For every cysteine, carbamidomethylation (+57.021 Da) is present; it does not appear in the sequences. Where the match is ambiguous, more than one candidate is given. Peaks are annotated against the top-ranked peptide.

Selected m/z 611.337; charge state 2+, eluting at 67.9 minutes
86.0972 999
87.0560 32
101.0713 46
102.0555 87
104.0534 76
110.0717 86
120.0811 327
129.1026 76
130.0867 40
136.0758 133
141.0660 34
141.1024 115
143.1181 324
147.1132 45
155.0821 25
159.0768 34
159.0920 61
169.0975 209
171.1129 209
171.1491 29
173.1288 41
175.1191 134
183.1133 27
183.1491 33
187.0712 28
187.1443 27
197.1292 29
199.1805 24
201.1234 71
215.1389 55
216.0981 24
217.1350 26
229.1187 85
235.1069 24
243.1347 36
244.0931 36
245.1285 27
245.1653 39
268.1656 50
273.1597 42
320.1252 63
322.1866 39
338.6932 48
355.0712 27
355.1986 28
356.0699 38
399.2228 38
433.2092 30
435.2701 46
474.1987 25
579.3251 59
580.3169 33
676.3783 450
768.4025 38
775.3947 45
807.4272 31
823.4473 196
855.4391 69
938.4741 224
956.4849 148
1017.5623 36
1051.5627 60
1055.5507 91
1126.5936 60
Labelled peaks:
- 86.0972: imm L/I
- 120.0811: imm F
- 141.0660: SA-H2O internal
- 143.1181: a2
- 159.0768: SA internal
- 171.1129: b2
- 175.1191: y1
- 201.1234: ID-CO internal
- 217.1350: FP-CO internal
- 229.1187: ID internal
- 245.1285: FP internal
- 322.1866: y2
- 338.6932: y6++
- 355.1986: PSAV internal
- 399.2228: b4
- 579.3251: y5
- 676.3783: y6
- 823.4473: y7
- 938.4741: y8
- 1051.5627: y9
Leading candidate: GIIDFPSAVFR - 99%
Mods: none; Formula: C58H88N14O15; Cleavages seen: 7 of 10; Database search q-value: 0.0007; Precursor neutral mass: 1220.659 Da

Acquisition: enzyme=trypsin. Peptides were fragmented with HCD.